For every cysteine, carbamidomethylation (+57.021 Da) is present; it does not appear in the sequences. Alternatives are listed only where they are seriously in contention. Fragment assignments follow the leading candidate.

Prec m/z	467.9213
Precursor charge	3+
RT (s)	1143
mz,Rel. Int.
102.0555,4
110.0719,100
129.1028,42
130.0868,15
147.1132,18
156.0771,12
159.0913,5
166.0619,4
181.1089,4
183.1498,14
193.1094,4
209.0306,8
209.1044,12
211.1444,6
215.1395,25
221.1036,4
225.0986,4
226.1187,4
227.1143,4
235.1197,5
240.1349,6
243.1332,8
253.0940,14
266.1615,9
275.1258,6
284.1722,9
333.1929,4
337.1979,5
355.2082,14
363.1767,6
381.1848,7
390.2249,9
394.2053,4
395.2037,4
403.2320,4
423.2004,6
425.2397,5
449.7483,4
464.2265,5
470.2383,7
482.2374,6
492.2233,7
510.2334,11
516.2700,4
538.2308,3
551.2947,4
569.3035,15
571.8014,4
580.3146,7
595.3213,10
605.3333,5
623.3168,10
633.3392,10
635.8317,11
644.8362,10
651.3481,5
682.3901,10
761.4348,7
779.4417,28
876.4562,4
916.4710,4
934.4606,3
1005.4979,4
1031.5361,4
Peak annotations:
147.1132	y1 +K
284.1722	y2 +H
355.2082	y3 +A
470.2383	y4 +D
569.3035	y5 +V
682.3901	y6 +L
779.4417	y7 +P
390.2249	y7²⁺
1031.5361	y9 +DH
516.2700	y9²⁺
580.3146	y10²⁺ +K
644.8362	y11²⁺ +E
243.1332	b2 +IE
623.3168	b5 +KDH
129.1028	y1-H2O
130.0868	y1-NH3
266.1615	y2-H2O
337.1979	y3-H2O
551.2947	y5-H2O
761.4348	y7-H2O
449.7483	y8-H2O²⁺
571.8014	y10-NH3²⁺
635.8317	y11-H2O²⁺
235.1197	b4-NH3²⁺
215.1395	a2
595.3213	a5
181.1089	int(AH-CO)
183.1498	int(PL-CO)
209.1044	int(AH)
211.1444	int(PL)
225.0986	int(DH-CO)
253.0940	int(DH)
423.2004	int(VDAH)
425.2397	int(PLVD)
510.2334	int(EKDH)
633.3392	int(PLVDAH)
102.0555	immonium E
110.0719	immonium H
Candidate: IEKDHPLVDAHK (99%)
PTMs: none
Theoretical neutral mass: 1400.7412 Da
Backbone bonds with an ion: 10 of 11
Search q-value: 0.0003
Observed mass: 1400.742 Da
Order not fixed by the main ion series: D4-H5

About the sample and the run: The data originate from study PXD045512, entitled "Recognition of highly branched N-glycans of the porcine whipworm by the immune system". Material from Trichuris suis was analysed. The peptides come from proteins digested with trypsin. The instrument used was Q Exactive.